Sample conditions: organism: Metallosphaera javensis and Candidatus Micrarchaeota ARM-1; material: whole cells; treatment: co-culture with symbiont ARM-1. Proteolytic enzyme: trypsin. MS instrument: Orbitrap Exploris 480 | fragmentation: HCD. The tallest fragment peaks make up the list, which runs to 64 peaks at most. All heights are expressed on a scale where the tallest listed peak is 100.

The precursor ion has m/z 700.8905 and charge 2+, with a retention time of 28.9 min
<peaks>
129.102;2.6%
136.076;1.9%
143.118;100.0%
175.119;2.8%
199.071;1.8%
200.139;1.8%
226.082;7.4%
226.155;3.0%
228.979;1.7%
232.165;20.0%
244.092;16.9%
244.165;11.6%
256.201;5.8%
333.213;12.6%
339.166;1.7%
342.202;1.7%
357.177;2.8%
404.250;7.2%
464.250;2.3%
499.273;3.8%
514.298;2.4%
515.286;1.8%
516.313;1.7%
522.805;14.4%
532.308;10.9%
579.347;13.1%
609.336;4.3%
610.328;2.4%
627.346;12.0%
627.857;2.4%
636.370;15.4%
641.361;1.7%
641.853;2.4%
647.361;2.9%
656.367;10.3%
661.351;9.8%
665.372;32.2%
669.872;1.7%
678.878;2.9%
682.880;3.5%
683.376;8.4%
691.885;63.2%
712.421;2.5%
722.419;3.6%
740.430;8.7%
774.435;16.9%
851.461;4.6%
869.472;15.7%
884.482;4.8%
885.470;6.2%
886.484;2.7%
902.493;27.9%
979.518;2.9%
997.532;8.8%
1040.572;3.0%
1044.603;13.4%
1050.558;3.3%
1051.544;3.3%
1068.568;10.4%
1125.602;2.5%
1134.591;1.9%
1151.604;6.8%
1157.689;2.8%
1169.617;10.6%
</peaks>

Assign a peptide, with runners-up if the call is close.
ENLK(+14.02)QLEQATK(+14.02)A (confidence 90%)

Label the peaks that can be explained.
226.082,b2-H2O
226.155,TK(+14.02)-H2O internal
232.165,y2
244.092,b2
244.165,TK(+14.02) internal
256.201,LK(+14.02) internal
333.213,y3
339.166,b3-H2O
357.177,b3
404.250,y4
499.273,b8²⁺
514.298,y5-H2O
515.286,y5-NH3
522.805,y9²⁺
532.308,y5
579.347,y10²⁺
609.336,b5-H2O
627.346,b5
627.857,y11-NH3²⁺
636.370,y11²⁺
647.361,b11-H2O²⁺
656.367,b11²⁺
661.351,y6
691.885,p-H2O²⁺
722.419,b6-H2O
740.430,b6
774.435,y7
851.461,b7-H2O
869.472,b7
884.482,y8-H2O
885.470,y8-NH3
902.493,y8
979.518,b8-H2O
997.532,b8
1040.572,a9
1044.603,y9
1050.558,b9-H2O
1051.544,b9-NH3
1068.568,b9
1151.604,b10-H2O
1157.689,y10
1169.617,b10

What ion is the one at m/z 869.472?
The ion at m/z 869.472 is b7, corresponding to the first 7 residues (ENLKQLE), charge 1+.

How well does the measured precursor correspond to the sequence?
The calculated m/z comes out at 700.8908, for an error of -0.5 ppm.